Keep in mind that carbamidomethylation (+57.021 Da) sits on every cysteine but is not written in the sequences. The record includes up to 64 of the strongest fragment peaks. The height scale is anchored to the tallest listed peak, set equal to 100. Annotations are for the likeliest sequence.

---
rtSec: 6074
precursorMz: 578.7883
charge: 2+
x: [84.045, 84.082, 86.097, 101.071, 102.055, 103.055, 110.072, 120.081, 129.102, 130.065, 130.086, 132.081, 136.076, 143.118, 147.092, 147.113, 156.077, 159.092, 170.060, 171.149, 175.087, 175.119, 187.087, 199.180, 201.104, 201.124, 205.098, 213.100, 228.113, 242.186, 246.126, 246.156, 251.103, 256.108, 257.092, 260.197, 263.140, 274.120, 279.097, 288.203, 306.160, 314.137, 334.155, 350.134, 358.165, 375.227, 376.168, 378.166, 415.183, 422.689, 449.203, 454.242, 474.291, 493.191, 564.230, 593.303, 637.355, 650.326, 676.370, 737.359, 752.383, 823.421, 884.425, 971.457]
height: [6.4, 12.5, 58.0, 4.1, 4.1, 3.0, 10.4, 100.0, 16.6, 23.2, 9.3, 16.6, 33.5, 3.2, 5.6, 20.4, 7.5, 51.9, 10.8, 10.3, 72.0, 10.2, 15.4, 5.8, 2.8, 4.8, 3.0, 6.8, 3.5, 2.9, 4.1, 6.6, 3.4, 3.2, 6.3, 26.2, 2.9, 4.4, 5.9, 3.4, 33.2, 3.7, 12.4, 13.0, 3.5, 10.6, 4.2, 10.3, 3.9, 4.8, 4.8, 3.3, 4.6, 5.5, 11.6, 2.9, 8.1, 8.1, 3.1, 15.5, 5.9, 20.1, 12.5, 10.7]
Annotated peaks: 120.081 -> immonium F | 86.097 -> immonium L/I | 159.092 -> immonium W | 136.076 -> immonium Y | 306.160 -> a2 | 260.197 -> y2 | 147.113 -> y1 | 823.421 -> y7 | 129.102 -> y1-18 | 350.134 -> internal ADY | 84.082 -> immonium K-17 | 334.155 -> b2 | 375.227 -> y3 | 378.166 -> internal DYV | 130.086 -> y1-17 | 637.355 -> y5 | 279.097 -> internal DY | 752.383 -> y6 | 493.191 -> internal DYVD | 449.203 -> internal ADYV | 474.291 -> y4 | 251.103 -> internal DY-28 | 263.140 -> internal YV | 242.186 -> y2-18
Possible identities:
1) FWADYVDIK - 99%
PTMs: none; Elemental formula: C57H77N11O15; Calculated mass: 1155.5601 Da; Order not shown by the fragments: F1-W2

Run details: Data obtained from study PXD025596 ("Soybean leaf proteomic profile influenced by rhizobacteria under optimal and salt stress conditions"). Sample from Glycine max. Experimental condition: material: leaf; setting: growth chamber, vermiculite; time: 28 days after planting. Digestion protease: trypsin. Instrument of acquisition: Q Exactive HF.